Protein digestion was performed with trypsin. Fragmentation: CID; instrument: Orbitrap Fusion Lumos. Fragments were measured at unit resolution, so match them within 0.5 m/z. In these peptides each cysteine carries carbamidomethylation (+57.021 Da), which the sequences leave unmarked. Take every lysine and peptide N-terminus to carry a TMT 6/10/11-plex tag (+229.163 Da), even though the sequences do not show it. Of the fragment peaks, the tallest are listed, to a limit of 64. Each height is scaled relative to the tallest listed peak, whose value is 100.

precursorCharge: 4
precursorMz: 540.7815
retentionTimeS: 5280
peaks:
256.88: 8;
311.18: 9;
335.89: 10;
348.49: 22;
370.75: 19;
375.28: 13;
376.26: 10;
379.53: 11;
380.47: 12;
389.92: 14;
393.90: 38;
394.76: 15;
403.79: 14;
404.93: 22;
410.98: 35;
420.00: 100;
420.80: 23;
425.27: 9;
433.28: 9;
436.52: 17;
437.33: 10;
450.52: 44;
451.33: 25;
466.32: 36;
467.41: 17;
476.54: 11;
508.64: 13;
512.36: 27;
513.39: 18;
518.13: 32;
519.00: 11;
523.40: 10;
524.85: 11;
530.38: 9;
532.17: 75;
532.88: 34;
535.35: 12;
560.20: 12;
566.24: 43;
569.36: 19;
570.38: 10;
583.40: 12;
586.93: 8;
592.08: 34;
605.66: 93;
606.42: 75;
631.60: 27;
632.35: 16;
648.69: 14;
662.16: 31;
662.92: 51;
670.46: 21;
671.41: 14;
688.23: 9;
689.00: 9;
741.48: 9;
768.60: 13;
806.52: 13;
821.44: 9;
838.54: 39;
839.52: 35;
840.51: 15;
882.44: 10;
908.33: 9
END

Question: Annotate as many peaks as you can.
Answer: 375.28 -> y3 +SLR, 512.36 -> y4 +H, 256.88 -> y4++, 569.36 -> y5 +G, 670.46 -> y6 +T, 335.89 -> y6++, 741.48 -> y7 +A, 838.54 -> y8 +P, 420.00 -> y8++, 476.54 -> y9++ +I, 631.60 -> y11++ +YF, 466.32 -> b2 +VH, 393.90 -> b4++ +CC, 450.52 -> b5++ +L, 662.16 -> b8++ +YFI, 662.92 -> b15+++

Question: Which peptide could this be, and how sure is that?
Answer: VHCCLYFIPATGHSLR [secure, 99%]

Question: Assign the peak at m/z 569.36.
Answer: For m/z 569.36, the assignment is y5: the last 5 residues (GHSLR), charge 1+.